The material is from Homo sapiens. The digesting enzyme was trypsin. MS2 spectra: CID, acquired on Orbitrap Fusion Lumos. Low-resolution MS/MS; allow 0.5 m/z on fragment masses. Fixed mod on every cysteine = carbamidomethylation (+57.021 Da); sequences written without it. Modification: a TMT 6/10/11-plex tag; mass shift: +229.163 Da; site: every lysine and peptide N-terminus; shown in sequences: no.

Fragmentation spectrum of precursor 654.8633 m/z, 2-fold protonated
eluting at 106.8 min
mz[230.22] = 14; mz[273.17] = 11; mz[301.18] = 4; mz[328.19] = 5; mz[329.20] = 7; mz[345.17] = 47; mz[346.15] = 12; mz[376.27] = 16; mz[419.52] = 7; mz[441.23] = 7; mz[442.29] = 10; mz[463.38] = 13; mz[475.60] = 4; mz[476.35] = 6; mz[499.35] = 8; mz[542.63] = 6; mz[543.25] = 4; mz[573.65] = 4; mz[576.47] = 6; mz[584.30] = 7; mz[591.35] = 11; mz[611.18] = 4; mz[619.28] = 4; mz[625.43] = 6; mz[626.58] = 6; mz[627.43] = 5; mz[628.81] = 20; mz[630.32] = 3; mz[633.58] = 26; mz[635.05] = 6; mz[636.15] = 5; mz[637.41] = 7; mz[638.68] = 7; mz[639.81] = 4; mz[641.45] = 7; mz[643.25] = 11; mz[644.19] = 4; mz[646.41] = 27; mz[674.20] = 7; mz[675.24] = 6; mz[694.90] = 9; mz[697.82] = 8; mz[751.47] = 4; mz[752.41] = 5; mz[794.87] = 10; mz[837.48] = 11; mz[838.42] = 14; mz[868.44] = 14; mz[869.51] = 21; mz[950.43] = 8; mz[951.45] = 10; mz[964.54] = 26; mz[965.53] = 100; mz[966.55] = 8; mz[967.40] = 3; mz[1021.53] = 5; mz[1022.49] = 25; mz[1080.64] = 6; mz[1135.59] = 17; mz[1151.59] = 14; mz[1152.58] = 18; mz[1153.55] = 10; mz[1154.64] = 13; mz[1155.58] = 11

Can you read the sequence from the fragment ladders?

Taking the precursor at m/z 654.8633 with its charge of 2+, we get a neutral mass of 1307.712 Da.

b ions in order from the N-terminus, measured from a proton (1.007):
b1 345.17: +344.16 = D with the terminal +229.16
b2 442.29: +97.12 = P
b3 543.25: +100.96 = T
b4 674.20: +130.95 = M
b5 837.48: +163.28 = Y
b6 950.43: +112.95 = L/I
b7 1021.53: +71.10 = A
Gap between the last b ion and the whole peptide (MH+, less water): 269.18 = a mass that would fit L/I + R

Sequence with mass gaps: DPTMYLA(269.18 Da). L = Leu or Ile.

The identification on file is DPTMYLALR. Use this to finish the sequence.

LR accounts for the 269.18 gap (calc. 269.185).
Peptide mass: 1307.711 Da (calculated).

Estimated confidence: almost certain
Annotation:
345.17,b1
442.29,b2
543.25,b3
674.20,b4
837.48,b5
950.43,b6
964.54,y8
1021.53,b7